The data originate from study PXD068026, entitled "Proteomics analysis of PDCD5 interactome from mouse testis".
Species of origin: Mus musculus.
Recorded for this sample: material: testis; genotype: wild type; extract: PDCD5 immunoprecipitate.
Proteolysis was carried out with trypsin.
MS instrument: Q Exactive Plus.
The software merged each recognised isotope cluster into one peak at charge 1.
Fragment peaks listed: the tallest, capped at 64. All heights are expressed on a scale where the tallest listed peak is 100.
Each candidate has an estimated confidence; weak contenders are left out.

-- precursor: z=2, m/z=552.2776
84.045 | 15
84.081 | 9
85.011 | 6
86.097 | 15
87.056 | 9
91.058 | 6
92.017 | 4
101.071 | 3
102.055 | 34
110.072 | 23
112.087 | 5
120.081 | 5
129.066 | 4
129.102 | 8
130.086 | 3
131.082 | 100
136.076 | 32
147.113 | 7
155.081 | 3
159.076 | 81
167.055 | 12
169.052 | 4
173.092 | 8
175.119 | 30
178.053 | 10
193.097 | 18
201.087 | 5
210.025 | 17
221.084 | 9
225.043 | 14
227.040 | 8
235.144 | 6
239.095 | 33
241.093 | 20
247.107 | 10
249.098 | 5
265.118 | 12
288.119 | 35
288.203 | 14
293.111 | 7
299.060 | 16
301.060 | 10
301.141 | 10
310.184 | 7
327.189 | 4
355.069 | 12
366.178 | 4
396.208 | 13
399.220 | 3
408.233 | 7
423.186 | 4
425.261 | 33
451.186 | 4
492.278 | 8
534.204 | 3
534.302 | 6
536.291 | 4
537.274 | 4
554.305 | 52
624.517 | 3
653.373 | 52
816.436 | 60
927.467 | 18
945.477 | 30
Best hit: SAEYVEHLR
Estimated confidence: 0.99
Competing matches: none close
Formula: C48H74N14O16; Monoisotopic mass: 1102.5407 Da; Error: -0.1 ppm; Explained intensity: 68%; Backbone bonds with an ion: 7 of 8; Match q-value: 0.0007
Peaks accounted for: y1 +R 175.12 | y2 +L 288.20 | y3 +H 425.26 | y4 +E 554.31 | y5 +V 653.37 | y5 2+ 327.19 | y6 +Y 816.44 | y7 +E 945.48 | b2 +SA 159.08 | b3 +E 288.12 | b4 +Y 451.19 | y3-NH3 408.23 | y4-H2O 536.29 | y4-NH3 537.27 | y7-H2O 927.47 | a2 131.08 | a4 423.19 | AE-CO internal 173.09 | AE internal 201.09 | EY-CO internal 265.12 | EY internal 293.11 | VEH internal 366.18 | immonium E-H2O 84.05 | immonium L/I 86.10 | immonium E 102.06 | immonium H 110.07 | immonium R-NH3 112.09 | immonium Y 136.08